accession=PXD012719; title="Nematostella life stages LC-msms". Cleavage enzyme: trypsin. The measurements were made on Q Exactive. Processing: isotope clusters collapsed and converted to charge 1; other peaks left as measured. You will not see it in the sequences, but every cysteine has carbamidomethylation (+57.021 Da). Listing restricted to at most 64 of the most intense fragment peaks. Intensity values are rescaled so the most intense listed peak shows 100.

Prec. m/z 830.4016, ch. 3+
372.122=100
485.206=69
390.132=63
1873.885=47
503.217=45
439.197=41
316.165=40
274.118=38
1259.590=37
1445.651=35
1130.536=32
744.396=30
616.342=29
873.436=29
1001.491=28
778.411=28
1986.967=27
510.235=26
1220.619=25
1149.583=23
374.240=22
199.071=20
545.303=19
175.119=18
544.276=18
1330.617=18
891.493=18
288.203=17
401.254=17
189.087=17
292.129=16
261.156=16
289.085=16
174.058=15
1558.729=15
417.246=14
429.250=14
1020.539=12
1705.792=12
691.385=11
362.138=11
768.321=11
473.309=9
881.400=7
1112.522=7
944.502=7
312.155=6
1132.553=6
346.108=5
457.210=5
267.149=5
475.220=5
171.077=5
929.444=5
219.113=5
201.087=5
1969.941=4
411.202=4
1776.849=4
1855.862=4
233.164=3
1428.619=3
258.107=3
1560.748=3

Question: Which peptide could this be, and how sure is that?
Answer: (ac)-MDTLLPAFIDAEEQEQAQEIR
Assignment confidence: 99%
Close rivals: none

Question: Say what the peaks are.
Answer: b3-H2O = 372.122, b4-H2O = 485.206, b3 = 390.132, b4 = 503.217, int PAF = 316.165, y10 = 1259.590, y12 = 1445.651, y9 = 1130.536, y6 = 744.396, y5 = 616.342, y7 = 873.436, y8 = 1001.491, y17 = 1986.967, y20-H2O++ = 1149.583, y4 = 545.303, y1 = 175.119, int PAFID = 544.276, y11 = 1330.617, y2 = 288.203, b2 = 289.085, b1 = 174.058, y13 = 1558.729, y3 = 417.246, int LPAF = 429.250, y14 = 1705.792, a3 = 362.138, y9-H2O = 1112.522, a4 = 475.220, int AF = 219.113, int AE = 201.087, y17-NH3 = 1969.941, y15 = 1776.849, b16-H2O = 1855.862, y12-NH3 = 1428.619, int EQ = 258.107